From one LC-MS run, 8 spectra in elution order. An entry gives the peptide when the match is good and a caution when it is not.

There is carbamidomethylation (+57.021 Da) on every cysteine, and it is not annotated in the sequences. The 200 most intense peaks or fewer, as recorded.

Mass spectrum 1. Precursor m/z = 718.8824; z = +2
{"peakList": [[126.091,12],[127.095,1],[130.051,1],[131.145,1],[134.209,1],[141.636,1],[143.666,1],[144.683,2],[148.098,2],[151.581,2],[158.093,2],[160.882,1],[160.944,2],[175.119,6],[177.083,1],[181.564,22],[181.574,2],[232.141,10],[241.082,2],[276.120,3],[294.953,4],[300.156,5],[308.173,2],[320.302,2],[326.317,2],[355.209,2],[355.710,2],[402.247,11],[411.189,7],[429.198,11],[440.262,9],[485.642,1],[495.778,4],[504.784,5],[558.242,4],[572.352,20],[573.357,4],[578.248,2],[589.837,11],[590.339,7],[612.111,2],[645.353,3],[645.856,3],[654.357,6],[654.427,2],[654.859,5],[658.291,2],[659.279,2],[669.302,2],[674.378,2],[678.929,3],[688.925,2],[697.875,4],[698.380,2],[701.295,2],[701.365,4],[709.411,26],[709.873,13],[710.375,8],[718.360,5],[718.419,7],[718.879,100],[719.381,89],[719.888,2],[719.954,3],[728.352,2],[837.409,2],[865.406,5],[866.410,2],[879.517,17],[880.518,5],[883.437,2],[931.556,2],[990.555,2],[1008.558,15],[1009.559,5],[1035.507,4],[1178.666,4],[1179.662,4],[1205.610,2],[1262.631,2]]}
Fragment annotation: no ion series assigned
Leading candidate: unassigned

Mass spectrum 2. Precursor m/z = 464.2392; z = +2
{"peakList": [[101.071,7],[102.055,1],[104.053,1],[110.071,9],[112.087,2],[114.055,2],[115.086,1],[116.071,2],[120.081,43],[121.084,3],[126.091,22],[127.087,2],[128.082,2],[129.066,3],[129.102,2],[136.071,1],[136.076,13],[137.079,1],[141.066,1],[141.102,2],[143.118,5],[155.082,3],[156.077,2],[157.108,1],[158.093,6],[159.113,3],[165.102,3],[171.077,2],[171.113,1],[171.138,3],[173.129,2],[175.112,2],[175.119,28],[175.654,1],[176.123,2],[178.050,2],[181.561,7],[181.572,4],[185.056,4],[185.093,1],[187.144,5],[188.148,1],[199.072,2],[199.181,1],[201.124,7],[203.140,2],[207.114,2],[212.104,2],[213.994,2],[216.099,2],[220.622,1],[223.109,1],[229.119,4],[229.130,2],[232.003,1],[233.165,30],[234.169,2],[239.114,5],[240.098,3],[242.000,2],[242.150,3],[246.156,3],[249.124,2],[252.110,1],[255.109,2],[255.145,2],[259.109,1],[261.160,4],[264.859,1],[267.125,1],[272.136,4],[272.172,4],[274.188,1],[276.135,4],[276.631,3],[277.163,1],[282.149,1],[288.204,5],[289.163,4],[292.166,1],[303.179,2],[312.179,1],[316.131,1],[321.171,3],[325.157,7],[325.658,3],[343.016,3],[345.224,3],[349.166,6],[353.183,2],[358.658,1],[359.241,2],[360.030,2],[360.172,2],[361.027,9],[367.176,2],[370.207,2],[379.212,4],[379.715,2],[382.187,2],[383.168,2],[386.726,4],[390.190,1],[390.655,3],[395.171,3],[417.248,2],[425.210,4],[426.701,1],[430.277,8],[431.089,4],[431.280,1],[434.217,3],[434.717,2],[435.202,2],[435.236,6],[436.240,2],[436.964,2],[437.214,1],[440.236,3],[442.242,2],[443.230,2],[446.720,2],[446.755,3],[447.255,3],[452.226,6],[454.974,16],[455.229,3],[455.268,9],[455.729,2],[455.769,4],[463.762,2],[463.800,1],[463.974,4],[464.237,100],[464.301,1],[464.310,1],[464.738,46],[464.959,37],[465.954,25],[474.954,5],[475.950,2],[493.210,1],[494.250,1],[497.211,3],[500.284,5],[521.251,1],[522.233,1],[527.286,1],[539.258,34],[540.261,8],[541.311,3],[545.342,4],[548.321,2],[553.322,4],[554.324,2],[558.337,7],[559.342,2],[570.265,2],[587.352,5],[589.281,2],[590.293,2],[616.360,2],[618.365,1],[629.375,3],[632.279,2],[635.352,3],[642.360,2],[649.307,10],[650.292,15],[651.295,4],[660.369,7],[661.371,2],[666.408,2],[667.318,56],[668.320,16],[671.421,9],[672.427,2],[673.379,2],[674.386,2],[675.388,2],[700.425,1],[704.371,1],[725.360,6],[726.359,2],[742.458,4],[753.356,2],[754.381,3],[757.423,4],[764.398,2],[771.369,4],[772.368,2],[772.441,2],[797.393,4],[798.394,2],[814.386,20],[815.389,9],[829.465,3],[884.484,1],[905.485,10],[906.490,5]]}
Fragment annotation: y1 +R 175.119; y2 +N 289.163; y3 +Y 452.226; y4 +S 539.258; y5 +Q 667.318; y6 +F 814.386; b2 +LF 261.160; b6 753.356; y1-H2O 157.108; y1-NH3 158.093; y2-NH3 272.136; y3-H2O 434.217; y3-NH3 435.202; y4-H2O 521.251; y4-NH3 522.233; y5-H2O 649.307; y5-NH3 650.292; y5-H2O^2+ 325.157; a2 233.165; a6 725.360; prec-H2O^2+ 455.229; prec^2+ 464.237; internal-QS 216.099; internal-FQ 276.135; Q immonium 101.071; R-NH3 immonium 112.087; F immonium 120.081; Y immonium 136.076; F immonium isotope 121.084; Y immonium isotope 137.079; y1 isotope 176.123; a2 isotope 234.169; y5-H2O^2+ isotope 325.658; prec-H2O^2+ isotope 455.729; prec^2+ isotope 464.738; y4 isotope 540.261; y5-NH3 isotope 651.295; y5 isotope 668.320; a6 isotope 726.359; y6 isotope 815.389
Leading candidate: LFQSYNR
Confidence: secure, 98%
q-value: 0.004
Organism: Saccharomyces cerevisiae
Order not fixed by the main ion series: none

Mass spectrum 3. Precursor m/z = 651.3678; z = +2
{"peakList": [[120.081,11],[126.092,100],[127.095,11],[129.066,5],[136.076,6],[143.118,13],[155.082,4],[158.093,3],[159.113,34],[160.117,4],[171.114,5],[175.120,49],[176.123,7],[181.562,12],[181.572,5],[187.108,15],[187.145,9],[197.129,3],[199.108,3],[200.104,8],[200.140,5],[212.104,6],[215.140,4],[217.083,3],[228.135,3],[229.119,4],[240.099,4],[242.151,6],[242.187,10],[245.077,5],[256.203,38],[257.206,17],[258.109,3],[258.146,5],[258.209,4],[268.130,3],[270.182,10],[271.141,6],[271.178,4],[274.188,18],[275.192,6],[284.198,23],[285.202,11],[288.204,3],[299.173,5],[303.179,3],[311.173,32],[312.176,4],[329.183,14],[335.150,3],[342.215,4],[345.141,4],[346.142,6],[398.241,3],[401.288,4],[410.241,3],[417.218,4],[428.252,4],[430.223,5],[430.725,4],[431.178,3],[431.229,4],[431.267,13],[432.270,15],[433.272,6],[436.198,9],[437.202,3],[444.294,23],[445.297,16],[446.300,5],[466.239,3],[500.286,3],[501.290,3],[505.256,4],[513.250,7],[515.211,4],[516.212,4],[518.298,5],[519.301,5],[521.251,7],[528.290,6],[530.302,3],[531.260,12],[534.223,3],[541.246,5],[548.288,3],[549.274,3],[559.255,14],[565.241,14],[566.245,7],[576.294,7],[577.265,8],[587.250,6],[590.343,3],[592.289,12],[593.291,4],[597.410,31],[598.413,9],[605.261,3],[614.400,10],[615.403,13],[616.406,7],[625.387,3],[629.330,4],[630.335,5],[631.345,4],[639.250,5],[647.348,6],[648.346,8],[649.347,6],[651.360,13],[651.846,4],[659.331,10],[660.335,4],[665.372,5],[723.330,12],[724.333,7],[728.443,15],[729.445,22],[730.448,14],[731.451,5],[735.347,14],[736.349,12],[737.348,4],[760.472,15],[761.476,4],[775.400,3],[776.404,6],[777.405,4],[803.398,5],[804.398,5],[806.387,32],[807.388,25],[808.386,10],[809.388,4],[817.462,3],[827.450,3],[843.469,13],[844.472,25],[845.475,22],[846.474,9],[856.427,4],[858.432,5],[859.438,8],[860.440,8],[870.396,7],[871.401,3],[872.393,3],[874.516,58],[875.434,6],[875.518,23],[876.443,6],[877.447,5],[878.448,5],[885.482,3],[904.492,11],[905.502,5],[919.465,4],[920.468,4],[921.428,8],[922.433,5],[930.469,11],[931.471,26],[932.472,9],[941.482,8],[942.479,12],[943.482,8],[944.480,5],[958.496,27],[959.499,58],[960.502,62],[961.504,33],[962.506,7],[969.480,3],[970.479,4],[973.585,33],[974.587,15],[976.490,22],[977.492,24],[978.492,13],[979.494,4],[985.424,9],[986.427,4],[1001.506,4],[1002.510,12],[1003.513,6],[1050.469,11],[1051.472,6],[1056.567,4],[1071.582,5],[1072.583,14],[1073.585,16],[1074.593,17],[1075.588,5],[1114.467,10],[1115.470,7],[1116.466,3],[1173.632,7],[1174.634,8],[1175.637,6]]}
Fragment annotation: no ion series assigned
Leading candidate: unidentified

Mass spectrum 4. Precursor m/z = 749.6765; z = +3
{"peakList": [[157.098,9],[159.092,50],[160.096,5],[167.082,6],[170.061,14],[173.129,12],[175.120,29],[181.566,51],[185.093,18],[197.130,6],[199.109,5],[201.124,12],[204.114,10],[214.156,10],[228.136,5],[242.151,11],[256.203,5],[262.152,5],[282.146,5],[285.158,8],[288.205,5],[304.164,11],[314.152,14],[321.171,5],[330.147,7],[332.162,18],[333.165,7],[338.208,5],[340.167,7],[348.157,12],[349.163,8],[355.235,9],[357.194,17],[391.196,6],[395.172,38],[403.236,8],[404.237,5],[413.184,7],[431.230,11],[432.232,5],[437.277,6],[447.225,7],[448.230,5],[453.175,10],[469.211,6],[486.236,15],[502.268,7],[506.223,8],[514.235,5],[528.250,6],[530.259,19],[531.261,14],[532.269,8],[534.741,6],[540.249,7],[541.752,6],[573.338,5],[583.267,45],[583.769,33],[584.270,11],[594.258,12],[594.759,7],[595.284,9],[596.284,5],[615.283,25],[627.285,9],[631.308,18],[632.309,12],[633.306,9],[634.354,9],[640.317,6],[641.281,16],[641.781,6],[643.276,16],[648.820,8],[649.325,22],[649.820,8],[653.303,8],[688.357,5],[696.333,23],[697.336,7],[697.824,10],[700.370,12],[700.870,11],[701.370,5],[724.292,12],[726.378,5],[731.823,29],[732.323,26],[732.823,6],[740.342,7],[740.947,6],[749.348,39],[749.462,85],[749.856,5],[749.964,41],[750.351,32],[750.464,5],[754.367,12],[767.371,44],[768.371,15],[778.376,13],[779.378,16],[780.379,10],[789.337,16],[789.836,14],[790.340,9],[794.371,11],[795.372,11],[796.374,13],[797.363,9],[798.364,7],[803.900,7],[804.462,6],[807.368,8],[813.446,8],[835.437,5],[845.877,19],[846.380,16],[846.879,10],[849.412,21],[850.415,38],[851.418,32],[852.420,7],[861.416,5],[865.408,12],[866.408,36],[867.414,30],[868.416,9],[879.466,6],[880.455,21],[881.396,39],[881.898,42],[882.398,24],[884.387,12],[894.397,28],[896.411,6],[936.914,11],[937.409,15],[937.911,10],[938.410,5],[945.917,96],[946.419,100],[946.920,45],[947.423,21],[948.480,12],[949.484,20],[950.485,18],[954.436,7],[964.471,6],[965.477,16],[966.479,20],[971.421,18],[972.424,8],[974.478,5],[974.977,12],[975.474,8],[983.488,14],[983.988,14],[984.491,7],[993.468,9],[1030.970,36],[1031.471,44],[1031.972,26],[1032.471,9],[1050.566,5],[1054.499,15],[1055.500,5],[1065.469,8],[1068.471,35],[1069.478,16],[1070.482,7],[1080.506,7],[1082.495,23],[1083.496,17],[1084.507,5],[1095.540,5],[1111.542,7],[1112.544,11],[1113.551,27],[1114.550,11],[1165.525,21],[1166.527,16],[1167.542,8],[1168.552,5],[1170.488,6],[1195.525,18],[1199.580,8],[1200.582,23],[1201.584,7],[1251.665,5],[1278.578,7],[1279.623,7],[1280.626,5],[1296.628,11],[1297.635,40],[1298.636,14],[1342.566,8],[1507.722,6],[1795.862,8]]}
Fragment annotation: no ion series assigned
Leading candidate: unidentified

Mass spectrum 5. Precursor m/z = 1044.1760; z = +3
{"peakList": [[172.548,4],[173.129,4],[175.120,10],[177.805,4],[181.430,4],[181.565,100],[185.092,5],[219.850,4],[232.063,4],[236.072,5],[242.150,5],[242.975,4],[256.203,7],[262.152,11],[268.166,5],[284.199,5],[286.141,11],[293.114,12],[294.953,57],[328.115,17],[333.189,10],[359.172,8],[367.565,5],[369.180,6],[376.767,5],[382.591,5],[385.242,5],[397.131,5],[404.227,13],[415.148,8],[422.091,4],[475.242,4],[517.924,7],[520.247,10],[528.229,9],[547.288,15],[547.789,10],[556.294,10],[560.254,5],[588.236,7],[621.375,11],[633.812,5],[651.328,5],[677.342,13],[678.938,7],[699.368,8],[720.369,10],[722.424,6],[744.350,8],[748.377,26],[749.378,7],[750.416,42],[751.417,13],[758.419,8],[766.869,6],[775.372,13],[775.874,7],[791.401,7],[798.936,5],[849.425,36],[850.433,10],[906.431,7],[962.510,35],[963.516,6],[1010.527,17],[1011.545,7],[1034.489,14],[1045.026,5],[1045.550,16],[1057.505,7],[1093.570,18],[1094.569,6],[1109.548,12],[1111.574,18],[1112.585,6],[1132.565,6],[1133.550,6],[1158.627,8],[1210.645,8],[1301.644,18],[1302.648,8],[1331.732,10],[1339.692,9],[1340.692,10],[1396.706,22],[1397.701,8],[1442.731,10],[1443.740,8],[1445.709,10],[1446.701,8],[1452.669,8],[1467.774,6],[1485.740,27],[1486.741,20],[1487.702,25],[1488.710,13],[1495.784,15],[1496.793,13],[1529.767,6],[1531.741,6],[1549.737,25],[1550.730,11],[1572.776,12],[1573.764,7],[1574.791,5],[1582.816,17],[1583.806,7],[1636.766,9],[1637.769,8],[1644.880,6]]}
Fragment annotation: y1 +R 175.120; y5 520.247; y7 +SI 720.369; y8 +A 791.401; y9 +D 906.431; y10 +Q 1034.489; y11 +V 1133.550; y13 +PA 1301.644; y13^2+ 651.328; y15 +GS 1445.709; b2 +YE 293.114; y13 isotope 1302.648; y15 isotope 1446.701
Leading candidate: YELPFNFSSTK[+42.0106]ESLGSPAVQDASISSGNR
Confidence: probable, 90%
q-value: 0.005
Organism: Saccharomyces cerevisiae
Order not fixed by the main ion series: Y1-E2, L3-L14, G15-S16, P17-A18, S23-I24, S25-N28

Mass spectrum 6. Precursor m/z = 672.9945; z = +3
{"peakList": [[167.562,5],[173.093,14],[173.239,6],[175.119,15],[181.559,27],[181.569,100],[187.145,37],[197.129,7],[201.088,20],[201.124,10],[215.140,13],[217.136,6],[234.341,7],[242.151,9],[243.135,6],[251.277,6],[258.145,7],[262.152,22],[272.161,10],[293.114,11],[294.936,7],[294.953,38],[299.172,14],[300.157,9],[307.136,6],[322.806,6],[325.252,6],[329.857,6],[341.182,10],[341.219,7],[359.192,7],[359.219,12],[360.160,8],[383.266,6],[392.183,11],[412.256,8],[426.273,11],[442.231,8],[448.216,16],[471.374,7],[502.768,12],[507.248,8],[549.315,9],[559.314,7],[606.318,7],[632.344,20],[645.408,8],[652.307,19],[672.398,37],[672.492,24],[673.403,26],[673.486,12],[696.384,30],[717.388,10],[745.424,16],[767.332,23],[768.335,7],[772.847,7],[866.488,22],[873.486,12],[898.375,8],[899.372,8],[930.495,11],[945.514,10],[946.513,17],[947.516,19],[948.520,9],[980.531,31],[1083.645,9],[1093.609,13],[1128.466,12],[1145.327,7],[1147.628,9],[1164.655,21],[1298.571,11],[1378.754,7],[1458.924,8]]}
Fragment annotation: y1 +R 175.119; y2 +S 262.152; y4 +AD 448.216; y6 +GF 652.307; y7 +D 767.332; y8 +M 898.375; y10 +TE 1128.466; y11 +K[+42.0106] 1298.571; b2 +TI 215.140; b4 +YE 507.248; b5 +V 606.318; b2-H2O 197.129; a2 187.145; internal-VIK[+42.0106] 383.266; internal-YEV 392.183; y7 isotope 768.335; y8 isotope 899.372
Leading candidate: TIYEVIK[+42.0106]TEMDGFADSR
Confidence: secure, 99%
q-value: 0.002
Organism: Saccharomyces cerevisiae
Order not fixed by the main ion series: T1-I2, Y3-E4, T8-E9, G12-F13, A14-D15

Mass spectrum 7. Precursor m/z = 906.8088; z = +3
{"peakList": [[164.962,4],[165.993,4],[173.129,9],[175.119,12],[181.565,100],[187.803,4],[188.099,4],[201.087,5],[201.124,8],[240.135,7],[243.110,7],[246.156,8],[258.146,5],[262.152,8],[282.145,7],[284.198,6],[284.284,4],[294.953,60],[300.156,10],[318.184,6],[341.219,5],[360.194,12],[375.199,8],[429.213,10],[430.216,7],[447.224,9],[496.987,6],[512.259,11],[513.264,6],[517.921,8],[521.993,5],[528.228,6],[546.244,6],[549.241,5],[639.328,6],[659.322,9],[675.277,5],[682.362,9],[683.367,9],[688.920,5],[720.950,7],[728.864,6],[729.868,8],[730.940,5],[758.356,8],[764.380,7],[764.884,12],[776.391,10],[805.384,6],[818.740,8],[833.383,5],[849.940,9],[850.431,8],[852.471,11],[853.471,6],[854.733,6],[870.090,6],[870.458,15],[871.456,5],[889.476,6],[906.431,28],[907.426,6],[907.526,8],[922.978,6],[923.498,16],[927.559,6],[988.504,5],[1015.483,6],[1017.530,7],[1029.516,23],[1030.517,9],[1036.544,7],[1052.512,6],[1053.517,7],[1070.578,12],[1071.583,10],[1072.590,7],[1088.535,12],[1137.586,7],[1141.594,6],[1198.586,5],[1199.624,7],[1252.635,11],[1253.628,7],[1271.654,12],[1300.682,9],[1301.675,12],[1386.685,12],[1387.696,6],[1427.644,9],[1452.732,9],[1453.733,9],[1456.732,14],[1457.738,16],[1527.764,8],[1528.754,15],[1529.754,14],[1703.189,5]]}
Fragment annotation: no ion series assigned
Leading candidate: no peptide assigned

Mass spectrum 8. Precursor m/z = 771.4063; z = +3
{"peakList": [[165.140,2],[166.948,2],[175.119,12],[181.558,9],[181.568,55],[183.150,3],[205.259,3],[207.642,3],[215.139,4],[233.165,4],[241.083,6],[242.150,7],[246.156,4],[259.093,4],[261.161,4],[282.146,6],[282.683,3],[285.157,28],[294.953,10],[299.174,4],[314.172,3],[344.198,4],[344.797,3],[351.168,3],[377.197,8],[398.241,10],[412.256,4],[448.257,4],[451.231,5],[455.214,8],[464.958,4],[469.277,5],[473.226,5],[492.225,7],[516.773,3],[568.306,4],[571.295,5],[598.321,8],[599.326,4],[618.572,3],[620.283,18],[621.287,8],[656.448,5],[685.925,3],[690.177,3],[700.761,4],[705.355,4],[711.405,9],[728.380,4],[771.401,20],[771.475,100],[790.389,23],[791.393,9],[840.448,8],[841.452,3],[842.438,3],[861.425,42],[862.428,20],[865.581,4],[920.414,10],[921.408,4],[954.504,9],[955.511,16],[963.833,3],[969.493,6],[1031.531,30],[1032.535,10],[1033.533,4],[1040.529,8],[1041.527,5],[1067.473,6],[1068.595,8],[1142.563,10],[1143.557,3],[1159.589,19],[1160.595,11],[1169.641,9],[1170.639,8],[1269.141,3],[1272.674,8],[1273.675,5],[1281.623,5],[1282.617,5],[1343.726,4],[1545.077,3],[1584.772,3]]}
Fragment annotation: no ion series assigned
Leading candidate: not identified

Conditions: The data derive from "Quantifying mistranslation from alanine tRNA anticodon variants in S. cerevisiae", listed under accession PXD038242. In terms of species, the sample is from Saccharomyces cerevisiae. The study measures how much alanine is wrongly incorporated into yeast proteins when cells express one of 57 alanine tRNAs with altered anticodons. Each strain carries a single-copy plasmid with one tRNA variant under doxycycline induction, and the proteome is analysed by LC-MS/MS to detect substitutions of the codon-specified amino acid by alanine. Cleavage enzyme: trypsin. Instrument: Orbitrap Eclipse; fragmentation: HCD.